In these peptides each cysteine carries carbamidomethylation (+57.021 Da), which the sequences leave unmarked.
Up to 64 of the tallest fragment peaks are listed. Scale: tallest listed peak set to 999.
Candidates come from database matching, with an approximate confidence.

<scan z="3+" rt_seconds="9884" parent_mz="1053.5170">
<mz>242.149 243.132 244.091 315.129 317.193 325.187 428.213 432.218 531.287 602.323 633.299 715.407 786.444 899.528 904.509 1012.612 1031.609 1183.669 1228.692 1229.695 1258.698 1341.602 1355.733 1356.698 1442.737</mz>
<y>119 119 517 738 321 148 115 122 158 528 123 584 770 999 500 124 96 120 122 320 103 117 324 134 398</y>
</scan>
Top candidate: QALAEQCLSALTQCAASGDGNILALAVDAAR [strong, 90%]
Elemental formula: C130H220N40O47S2 | Calculated monoisotopic mass: 3157.5496 Da | Error: -6.5 ppm | Bonds covered: 10 of 30 | Measured neutral mass: 3157.529 Da | Cleavage: one end was not made by the enzyme
Explained peaks:
  317.193 y3
  432.218 y4
  531.287 y5
  602.323 y6
  715.407 y7
  786.444 y8
  899.528 y9
  1012.612 y10
  1183.669 y12
  1355.733 y14

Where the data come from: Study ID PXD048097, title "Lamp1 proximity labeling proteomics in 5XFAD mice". The sample analysed here came from Mus musculus. The proteins underwent trypsin digestion. These are HCD spectra acquired on Q Exactive.